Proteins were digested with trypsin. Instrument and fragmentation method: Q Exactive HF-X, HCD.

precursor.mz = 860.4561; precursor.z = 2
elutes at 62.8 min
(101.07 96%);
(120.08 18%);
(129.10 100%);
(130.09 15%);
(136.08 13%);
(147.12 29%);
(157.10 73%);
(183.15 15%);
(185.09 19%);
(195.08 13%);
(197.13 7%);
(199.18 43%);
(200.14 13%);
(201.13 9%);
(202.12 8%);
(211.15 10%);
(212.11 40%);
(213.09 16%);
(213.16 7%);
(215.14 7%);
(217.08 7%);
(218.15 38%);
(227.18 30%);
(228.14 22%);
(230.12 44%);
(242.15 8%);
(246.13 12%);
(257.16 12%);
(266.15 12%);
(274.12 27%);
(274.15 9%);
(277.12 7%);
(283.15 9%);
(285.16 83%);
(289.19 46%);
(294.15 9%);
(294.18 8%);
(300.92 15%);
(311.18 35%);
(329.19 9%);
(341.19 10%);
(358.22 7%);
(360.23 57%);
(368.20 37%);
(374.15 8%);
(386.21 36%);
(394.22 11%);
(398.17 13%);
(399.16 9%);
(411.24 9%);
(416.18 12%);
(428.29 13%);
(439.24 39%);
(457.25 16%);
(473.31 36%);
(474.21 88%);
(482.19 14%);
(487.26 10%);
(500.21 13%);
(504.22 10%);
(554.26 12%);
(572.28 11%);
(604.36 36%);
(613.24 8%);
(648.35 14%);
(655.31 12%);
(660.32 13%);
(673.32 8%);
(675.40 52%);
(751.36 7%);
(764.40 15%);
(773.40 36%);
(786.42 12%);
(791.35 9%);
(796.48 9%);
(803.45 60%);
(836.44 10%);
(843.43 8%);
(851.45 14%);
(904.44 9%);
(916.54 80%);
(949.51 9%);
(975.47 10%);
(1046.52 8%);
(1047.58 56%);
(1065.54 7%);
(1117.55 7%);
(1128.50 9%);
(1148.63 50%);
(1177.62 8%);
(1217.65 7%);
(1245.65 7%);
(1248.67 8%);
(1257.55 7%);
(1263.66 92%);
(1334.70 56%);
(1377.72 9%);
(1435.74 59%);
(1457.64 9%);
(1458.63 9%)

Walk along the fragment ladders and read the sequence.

Taking the precursor at m/z 860.4561 with its charge of 2+, we get a neutral mass of 1718.898 Da.

y ions read from the C-terminal end; the starting point is water plus a proton (19.018):
y1 147.12: +128.10 = K
y2 218.15: +71.03 = A
y3 289.19: +71.04 = A
y4 360.23: +71.04 = A
y5 473.31: +113.08 = L/I
y6 604.36: +131.05 = M
y7 675.40: +71.04 = A
y8 803.45: +128.05 = Q
y9 916.54: +113.09 = L/I
y10 1047.58: +131.04 = M
y11 1148.63: +101.05 = T
y12 1263.66: +115.03 = D
y13 1334.70: +71.04 = A
y14 1435.74: +101.04 = T
The whole peptide (MH+) lies 284.16 above the last y ion, matching a gap that fits Q + R (order open)

The b ladder begins at 1.007 (a proton) and is read from the N-terminus:
b ion 157.10: +156.09 = a gap that fits R, or G + V (order open)
b ion 285.16: +128.06 = Q
b ion 386.21: +101.05 = T
b ion 457.25: +71.04 = A
b ion 572.28: +115.03 = D
b ion 673.32: +101.04 = T

Result: [gap 156.09]QTADTMLQAMLAAAK, incomplete where a mass is shown. Each L may be isoleucine.

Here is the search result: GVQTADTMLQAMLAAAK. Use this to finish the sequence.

GV accounts for the 156.09 gap (calc. 156.090).
Total: 1718.870 Da calculated, 1718.898 Da from the precursor.

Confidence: 99%
Fragment ions: y(1) +K at 147.12 | y(2) +A at 218.15 | y(3) +A at 289.19 | y(4) +A at 360.23 | y(5) +L at 473.31 | y(6) +M at 604.36 | y(7) +A at 675.40 | y(8) +Q at 803.45 | y(9) +L at 916.54 | y(10) +M at 1047.58 | y(11) +T at 1148.63 | y(12) +D at 1263.66 | y(13) +A at 1334.70 | y(14) +T at 1435.74 | b(2) +GV at 157.10 | b(3) +Q at 285.16 | b(4) +T at 386.21 | b(5) +A at 457.25 | b(6) +D at 572.28 | b(7) +T at 673.32 | y(1)-NH3 at 130.09 | y(2)-H2O at 200.14 | y(2)-NH3 at 201.13 | y(12)-H2O at 1245.65 | y(15)-H2O++ at 773.40 | b(4)-H2O at 368.20 | b(5)-H2O at 439.24 | b(6)-H2O at 554.26 | b(7)-H2O at 655.31 | a(2) at 129.10 | a(3) at 257.16 | precursor-H2O++ at 851.45 | QT-CO internal at 202.12 | QT-H2O internal at 212.11 | DT internal at 217.08 | VQ internal at 228.14 | QT internal at 230.12 | LQ internal at 242.15 | VQT-H2O internal at 311.18 | VQT internal at 329.19 | QTAD internal at 416.18 | imm(Q) at 101.07